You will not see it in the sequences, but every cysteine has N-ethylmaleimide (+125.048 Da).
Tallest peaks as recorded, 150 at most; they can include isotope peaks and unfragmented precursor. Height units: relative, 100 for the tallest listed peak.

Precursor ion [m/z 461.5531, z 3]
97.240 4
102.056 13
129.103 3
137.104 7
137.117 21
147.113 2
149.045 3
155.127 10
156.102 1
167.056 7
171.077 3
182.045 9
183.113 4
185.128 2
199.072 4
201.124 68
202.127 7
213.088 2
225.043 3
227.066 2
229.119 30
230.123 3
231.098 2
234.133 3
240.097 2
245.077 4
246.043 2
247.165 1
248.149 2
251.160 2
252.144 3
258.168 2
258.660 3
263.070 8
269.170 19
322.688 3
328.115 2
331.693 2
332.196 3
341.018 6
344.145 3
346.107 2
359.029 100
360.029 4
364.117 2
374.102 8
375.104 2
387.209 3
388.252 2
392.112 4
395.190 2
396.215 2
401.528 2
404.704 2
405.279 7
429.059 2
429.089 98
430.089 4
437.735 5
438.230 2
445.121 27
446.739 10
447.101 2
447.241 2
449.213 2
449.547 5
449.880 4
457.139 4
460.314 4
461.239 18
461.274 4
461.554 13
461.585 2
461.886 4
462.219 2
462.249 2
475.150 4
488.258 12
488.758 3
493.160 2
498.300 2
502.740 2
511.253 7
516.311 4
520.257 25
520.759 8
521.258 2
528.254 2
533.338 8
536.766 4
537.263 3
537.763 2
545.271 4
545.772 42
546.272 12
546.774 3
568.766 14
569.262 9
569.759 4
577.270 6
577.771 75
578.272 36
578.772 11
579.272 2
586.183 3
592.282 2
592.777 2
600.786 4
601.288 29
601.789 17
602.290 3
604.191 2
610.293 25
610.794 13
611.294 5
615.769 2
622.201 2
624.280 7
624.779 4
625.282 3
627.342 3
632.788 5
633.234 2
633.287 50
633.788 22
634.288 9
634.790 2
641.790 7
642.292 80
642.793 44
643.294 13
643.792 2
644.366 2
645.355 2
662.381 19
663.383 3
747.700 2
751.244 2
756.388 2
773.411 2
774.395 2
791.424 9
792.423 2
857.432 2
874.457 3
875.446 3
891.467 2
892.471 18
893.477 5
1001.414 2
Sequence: VEDM[Oxidation]TEEQK[Label:13C(6)15N(2)]NK[Label:13C(6)15N(2)] - 99%
Chemical formula: C42[13C]12H91N11[15N]4O24S; Mass error: +0.6 ppm; Share of listed intensity explained: 63%; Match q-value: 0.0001; Source protein: Stress-induced-phosphoprotein 1 (Stip1, Q9VPN5); Species: Drosophila melanogaster; Neutral mass: 1381.637 Da; Residues the ladder does not order: none
Ion assignments:
155.13 y1
269.17 y2
405.28 y3
533.34 y4
662.38 y5
331.69 y5++
791.42 y6
396.22 y6++
892.47 y7
446.74 y7++
520.26 y8++
577.77 y9++
642.29 y10++
229.12 b2
344.15 b3
137.12 y1-H2O
251.16 y2-H2O
252.14 y2-NH3
388.25 y3-NH3
516.31 y4-NH3
258.66 y4-NH3++
644.37 y5-H2O
645.36 y5-NH3
322.69 y5-H2O++
773.41 y6-H2O
774.40 y6-NH3
387.21 y6-H2O++
874.46 y7-H2O
875.45 y7-NH3
437.74 y7-H2O++
438.23 y7-NH3++
488.26 y8-CH4SO++
511.25 y8-H2O++
545.77 y9-CH4SO++
568.77 y9-H2O++
610.29 y10-CH4SO++
633.29 y10-H2O++
201.12 a2
461.55 precursor+++
213.09 internal-TE-H2O
227.07 internal-ED-H2O
231.10 internal-TE
245.08 internal-ED
263.07 internal-DM[Oxidation]
346.11 internal-DM[Oxidation]T-H2O
364.12 internal-DM[Oxidation]T
374.10 internal-EDM[Oxidation]-H2O
392.11 internal-EDM[Oxidation]
493.16 internal-EDM[Oxidation]T
102.06 E immonium
202.13 a2 M+1
230.12 b2 M+1
375.10 internal-EDM[Oxidation]-H2O M+1
447.24 y7++ M+1
461.89 precursor+++ M+1
462.22 precursor+++ M+2
488.76 y8-CH4SO++ M+1
520.76 y8++ M+1
521.26 y8++ M+2
546.27 y9-CH4SO++ M+1
546.77 y9-CH4SO++ M+2
578.27 y9++ M+1
578.77 y9++ M+2
579.27 y9++ M+3
610.79 y10-CH4SO++ M+1
611.29 y10-CH4SO++ M+2
633.79 y10-H2O++ M+1
634.29 y10-H2O++ M+2
634.79 y10-H2O++ M+3
642.79 y10++ M+1
643.29 y10++ M+2
643.79 y10++ M+3
663.38 y5 M+1
792.42 y6 M+1
893.48 y7 M+1

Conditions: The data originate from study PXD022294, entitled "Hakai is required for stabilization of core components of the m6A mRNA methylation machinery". The material is from Drosophila melanogaster. Conditions of this sample: strain: S2R+; material: cells; silac mix: Hakai knockdown (heavy) vs lacZ control knockdown (light), forward. The peptides result from digestion with trypsin. Spectra were acquired by HCD fragmentation; the instrument was Q Exactive Plus.